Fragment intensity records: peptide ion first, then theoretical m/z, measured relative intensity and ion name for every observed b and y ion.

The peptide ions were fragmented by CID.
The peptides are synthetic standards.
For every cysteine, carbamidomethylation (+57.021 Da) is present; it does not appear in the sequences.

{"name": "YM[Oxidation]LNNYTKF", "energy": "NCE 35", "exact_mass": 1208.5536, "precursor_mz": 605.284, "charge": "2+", "mass_to_charge": [294.181,311.106,393.693,395.229,424.190,450.235,522.745,523.752,538.233,558.292,652.276,672.335,786.378,815.339,899.462,916.387,1044.482,1046.498], "rel_int": [24,3,4,23,4,3,100,26,17,29,21,22,13,25,37,61,26,1], "assignment": ["y2","b2","y6 2+","y3","b3","y7 2+","b8 2+","y8 2+","b4","y4","b5","y5","y6","b6","y7","b7","b8","y8"]}

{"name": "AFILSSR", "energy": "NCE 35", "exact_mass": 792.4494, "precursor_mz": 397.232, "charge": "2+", "mass_to_charge": [219.113,262.151,288.179,332.197,349.183,361.713,445.281,462.267,532.313,575.351], "rel_int": [57,6,17,44,36,3,22,72,5,100], "assignment": ["b2","y2","y5 2+","b3","y3","y6 2+","b4","y4","b5","y5"]}

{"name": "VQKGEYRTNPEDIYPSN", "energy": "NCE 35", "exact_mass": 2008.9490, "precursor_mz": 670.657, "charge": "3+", "mass_to_charge": [317.146,480.209,765.881,847.413,895.939,939.455], "rel_int": [9,2,10,100,1,11], "assignment": ["y3","y4","b13 2+","b14 2+","b15 2+","b16 2+"]}

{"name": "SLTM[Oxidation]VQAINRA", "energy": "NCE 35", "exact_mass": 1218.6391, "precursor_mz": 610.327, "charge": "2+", "mass_to_charge": [201.123,302.171,360.199,449.206,459.745,473.283,510.269,544.320,548.275,565.803,566.811,672.379,676.333,747.371,771.447,918.483,1019.530], "rel_int": [1,3,2,4,6,20,44,100,17,3,5,33,12,10,13,8,7], "assignment": ["b2","b3","y3","b4","y8 2+","y4","y9 2+","y5","b5","b10 2+","y10 2+","y6","b6","b7","y7","y8","y9"]}

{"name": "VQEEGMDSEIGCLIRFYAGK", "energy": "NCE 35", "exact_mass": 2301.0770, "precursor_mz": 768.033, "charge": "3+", "mass_to_charge": [228.134,357.177,486.219,592.816,649.358,757.395,814.909,880.429,908.940,973.461,1037.982], "rel_int": [3,2,2,2,2,6,7,3,21,18,100], "assignment": ["b2","b3","b4","y10 2+","y11 2+","y13 2+","y14 2+","y15 2+","y16 2+","y17 2+","y18 2+"]}

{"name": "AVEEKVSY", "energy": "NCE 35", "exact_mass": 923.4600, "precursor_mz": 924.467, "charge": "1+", "mass_to_charge": [300.155,429.198,496.277,557.293,625.319,656.361,743.393,754.362], "rel_int": [1,16,6,21,8,100,44,5], "assignment": ["b3","b4","y4","b5","y5","b6","b7","y6"]}

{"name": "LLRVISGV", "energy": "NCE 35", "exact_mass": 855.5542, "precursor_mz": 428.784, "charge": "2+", "mass_to_charge": [175.108,227.175,262.140,298.218,315.700,341.734,370.245,372.242,375.224,383.277,474.292,482.345,595.429,630.393,682.461,739.482,743.477], "rel_int": [21,11,44,1,5,3,15,3,5,14,6,9,100,38,43,31,5], "assignment": ["y2","b2","y3","b5 2+","y6 2+","b6 2+","b7 2+","y7 2+","y4","b3","y5","b4","b5","y6","b6","b7","y7"]}

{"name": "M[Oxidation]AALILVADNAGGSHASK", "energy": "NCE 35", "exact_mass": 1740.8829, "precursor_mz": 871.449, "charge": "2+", "mass_to_charge": [290.117,305.182,403.201,442.241,516.285,529.273,586.294,613.810,629.369,643.316,670.352,714.353,726.894,728.438,754.880,762.412,798.396,799.475,828.396,914.502,943.423,1014.460,1028.544,1099.582,1113.528,1156.603,1213.625,1226.612,1300.657,1339.696,1437.715,1452.781,1508.753,1595.785], "rel_int": [7,2,15,4,20,6,7,2,20,19,4,11,6,26,2,11,4,17,43,13,46,100,4,11,70,4,4,80,2,28,7,11,11,4], "assignment": ["b3","y3","b4","y4","b5","y5","y6","y13 2+","b6","y7","y14 2+","y8","y15 2+","b7","b16 2+","y16 2+","b17 2+","b8","y9","b9","y10","y11","b10","b11","y12","b12","b13","y13","b14","y14","b15","y15","b16","b17"]}

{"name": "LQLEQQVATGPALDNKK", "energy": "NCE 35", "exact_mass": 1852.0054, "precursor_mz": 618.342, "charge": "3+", "mass_to_charge": [242.150,355.234,389.251,393.229,421.740,472.264,484.277,507.783,557.317,612.335,685.375,740.394,749.897,785.452,806.439,842.473,870.468,943.521], "rel_int": [10,2,1,1,2,1,2,2,1,1,6,2,18,2,100,2,3,2], "assignment": ["b2","b3","y3","y7 2+","y8 2+","y9 2+","b4","y10 2+","y11 2+","b5","y13 2+","b6","y14 2+","y7","y15 2+","y8","y16 2+","y9"]}

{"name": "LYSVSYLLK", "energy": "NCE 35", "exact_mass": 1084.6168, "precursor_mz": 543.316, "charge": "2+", "mass_to_charge": [260.197,277.155,364.187,463.255,536.344,623.376,722.445,809.477,972.540], "rel_int": [1,30,5,1,3,11,8,100,3], "assignment": ["y2","b2","b3","b4","y4","y5","y6","y7","y8"]}

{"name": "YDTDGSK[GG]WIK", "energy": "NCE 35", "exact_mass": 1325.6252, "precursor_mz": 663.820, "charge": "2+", "mass_to_charge": [260.197,279.098,380.145,388.227,416.737,446.276,474.251,495.172,524.775,534.225,552.194,582.288,639.226,688.414,775.446,832.468,881.364,947.495,1048.542,1067.443,1163.569,1180.527], "rel_int": [8,32,11,2,7,29,2,25,100,3,4,26,7,18,17,77,14,40,52,13,9,44], "assignment": ["y2","b2","b3","y5 2+","y6 2+","y3","y7 2+","b4","y8 2+","b8 2+","b5","y9 2+","b6","y4","y5","y6","b7","y7","y8","b8","y9","b9"]}

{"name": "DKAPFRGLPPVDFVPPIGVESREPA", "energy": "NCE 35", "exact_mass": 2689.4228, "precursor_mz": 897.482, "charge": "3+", "mass_to_charge": [315.166,316.150,358.198,412.219,443.251,472.251,527.780,540.303,559.283,576.306,589.838,625.841,647.351,688.326,699.375,715.389,720.885,756.888,770.420,772.410,787.394,806.422,818.946,844.416,854.949,867.472,885.494,924.014,952.525,957.500,960.017,982.547,988.528,1002.059,1054.553,1066.579,1079.600,1110.097,1140.113,1151.605,1178.668,1188.147,1188.639,1224.158,1250.674,1252.668,1293.695,1301.195,1397.742,1512.769,1539.832], "rel_int": [2,1,1,2,1,2,2,2,6,91,3,3,9,6,4,5,14,17,96,2,8,4,14,22,6,18,12,4,2,6,1,4,1,6,12,7,2,4,2,100,3,4,8,5,4,12,1,2,3,1,26], "assignment": ["b3","y3","b6 2+","b4","b8 2+","y4","y10 2+","b10 2+","y5","y11 2+","b11 2+","y12 2+","b12 2+","y6","y13 2+","b6","b13 2+","y14 2+","b14 2+","b7","y7","y15 2+","b15 2+","y8","y16 2+","b16 2+","b8","b17 2+","b18 2+","y9","y18 2+","b9","y19 2+","b19 2+","y10","y20 2+","b10","b21 2+","y21 2+","y11","b11","b22 2+","y22 2+","y23 2+","y12","b23 2+","b12","b24 2+","y13","y14","b14"]}